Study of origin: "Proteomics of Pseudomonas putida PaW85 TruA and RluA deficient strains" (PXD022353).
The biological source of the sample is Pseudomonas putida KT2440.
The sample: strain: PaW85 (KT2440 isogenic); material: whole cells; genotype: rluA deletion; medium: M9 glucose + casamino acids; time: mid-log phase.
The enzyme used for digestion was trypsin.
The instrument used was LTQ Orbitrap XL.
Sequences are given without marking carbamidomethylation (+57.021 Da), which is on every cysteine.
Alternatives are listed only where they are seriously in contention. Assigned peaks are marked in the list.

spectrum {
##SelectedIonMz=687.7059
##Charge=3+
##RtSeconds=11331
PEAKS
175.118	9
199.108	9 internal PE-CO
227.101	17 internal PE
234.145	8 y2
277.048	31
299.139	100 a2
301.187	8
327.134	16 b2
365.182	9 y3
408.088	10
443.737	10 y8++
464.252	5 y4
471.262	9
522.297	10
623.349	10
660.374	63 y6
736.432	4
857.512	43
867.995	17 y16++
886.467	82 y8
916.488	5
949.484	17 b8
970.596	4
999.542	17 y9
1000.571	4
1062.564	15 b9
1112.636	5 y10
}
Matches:
#1 YYTLTGHLILPEPVVMSK, 0.90
Modifications: none; Elemental formula: C97H153N21O26S; Monoisotopic mass: 2060.1016 Da; Bond coverage: 8 of 17; Taxon: Pseudomonas putida; Observed mass: 2060.096 Da; Order not shown by the fragments: T3-L8, P11-E12, P13-V14, S17-K18